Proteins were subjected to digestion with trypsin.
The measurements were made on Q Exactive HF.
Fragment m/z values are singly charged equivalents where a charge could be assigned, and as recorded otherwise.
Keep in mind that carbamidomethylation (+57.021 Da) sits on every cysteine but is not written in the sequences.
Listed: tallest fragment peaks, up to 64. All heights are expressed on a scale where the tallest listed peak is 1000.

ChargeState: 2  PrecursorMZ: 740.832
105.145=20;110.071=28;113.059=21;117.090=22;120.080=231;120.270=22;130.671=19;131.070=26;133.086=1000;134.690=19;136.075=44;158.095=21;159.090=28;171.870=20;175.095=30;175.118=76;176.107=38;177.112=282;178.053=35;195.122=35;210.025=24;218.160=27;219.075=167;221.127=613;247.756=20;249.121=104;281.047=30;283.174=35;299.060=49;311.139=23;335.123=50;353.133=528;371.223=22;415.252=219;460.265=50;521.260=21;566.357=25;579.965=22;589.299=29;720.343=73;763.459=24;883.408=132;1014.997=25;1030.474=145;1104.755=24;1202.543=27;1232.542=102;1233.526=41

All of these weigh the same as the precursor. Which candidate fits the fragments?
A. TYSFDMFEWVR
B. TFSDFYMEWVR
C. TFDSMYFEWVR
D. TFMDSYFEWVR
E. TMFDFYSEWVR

B: TFSDFYMEWVR.

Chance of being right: 99%
Matched peaks: {"120.080": "F immonium", "136.075": "Y immonium", "159.090": "W immonium", "175.118": "y1", "221.127": "a2", "249.121": "b2", "460.265": "y3", "589.299": "y4", "720.343": "y5", "883.408": "y6", "1030.474": "y7", "1232.542": "y9"}